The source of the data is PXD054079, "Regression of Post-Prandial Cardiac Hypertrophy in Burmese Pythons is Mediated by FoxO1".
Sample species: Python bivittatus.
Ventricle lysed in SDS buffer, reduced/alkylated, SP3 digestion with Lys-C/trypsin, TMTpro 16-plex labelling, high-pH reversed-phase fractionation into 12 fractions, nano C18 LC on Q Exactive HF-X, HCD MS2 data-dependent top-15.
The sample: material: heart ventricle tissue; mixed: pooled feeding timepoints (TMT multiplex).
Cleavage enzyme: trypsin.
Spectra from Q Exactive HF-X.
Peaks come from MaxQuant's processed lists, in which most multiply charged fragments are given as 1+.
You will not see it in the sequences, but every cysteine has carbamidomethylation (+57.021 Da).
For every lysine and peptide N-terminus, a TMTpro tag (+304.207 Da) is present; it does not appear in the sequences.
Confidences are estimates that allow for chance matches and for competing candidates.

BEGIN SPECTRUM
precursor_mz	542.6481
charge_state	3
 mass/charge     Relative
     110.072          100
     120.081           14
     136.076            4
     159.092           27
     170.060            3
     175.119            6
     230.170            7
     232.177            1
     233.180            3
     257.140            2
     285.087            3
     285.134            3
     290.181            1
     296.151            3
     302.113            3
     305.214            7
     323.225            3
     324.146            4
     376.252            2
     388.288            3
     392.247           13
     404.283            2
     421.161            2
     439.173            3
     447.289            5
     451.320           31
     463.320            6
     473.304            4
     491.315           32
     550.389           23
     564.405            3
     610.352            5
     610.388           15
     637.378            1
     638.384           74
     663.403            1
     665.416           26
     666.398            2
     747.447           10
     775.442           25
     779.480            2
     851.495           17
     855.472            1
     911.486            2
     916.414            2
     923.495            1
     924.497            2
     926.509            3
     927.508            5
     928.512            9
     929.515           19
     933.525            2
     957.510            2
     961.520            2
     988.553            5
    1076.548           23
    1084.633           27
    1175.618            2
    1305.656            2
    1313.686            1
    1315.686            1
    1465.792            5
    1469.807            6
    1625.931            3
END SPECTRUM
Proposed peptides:
- SVFHWDVK, 99%
Theoretical neutral mass: 1624.9223 Da
Cleavages seen: 7 of 7
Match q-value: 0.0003
Stretches of unproven order: none
Annotation: 451.320 y1; 550.389 y2; 665.416 y3; 851.495 y4; 988.553 y5; 392.247 b1; 491.315 b2; 638.384 b3; 775.442 b4; 961.520 b5; 1076.548 b6; 1175.618 b7; 473.304 b2-H2O; 463.320 a2; 610.388 a3; 747.447 a4; 933.525 a5; 1625.931 precursor; 257.140 int(FH-CO); 285.134 int(FH); 296.151 int(HW-CO); 302.113 int(WD); 324.146 int(HW); 439.173 int(HWD); 110.072 immonium H; 120.081 immonium F; 159.092 immonium W; 305.214 whole tag